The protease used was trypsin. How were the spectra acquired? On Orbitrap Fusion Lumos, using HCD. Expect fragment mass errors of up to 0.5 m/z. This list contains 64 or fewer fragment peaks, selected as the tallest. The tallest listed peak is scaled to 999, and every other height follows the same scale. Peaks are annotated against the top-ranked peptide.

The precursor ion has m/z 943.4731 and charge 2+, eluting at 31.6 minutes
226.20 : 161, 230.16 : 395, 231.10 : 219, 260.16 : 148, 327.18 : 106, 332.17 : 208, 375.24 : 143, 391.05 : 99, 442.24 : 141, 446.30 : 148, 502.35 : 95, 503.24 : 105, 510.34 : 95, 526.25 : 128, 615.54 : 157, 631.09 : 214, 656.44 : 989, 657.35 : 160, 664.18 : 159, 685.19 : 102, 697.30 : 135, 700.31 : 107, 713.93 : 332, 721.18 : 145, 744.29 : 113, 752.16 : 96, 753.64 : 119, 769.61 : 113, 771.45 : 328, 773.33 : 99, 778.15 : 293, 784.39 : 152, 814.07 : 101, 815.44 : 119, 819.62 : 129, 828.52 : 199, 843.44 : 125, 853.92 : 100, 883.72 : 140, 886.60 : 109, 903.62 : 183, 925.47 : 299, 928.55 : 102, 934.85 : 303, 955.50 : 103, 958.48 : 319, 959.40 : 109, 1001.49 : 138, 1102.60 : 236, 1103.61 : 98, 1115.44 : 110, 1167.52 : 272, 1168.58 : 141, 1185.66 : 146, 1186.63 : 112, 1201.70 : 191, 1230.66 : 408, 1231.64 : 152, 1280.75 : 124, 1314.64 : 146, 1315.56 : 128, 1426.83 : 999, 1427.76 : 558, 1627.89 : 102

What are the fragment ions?
  1426.83 y13
  656.44 y6
  1427.76 y13 M+1
  1230.66 b11
  713.93 y13++
  771.45 y7
  934.85 prec-H2O++
  778.15 y14++
  1102.60 y10
  231.10 b2
  332.17 b3
  828.52 y15++
  1201.70 y11
  1231.64 b11 M+1
  784.39 b7
  260.16 y2
  446.30 y4
  375.24 y3
  442.24 b4-H2O
  1001.49 y9
  819.62 y15-H2O++
  1115.44 b10
  886.60 y8
  814.07 b15++
  1103.61 y10 M+1

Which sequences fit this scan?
{"TETKPQVTDDDPLADIK": "99%"}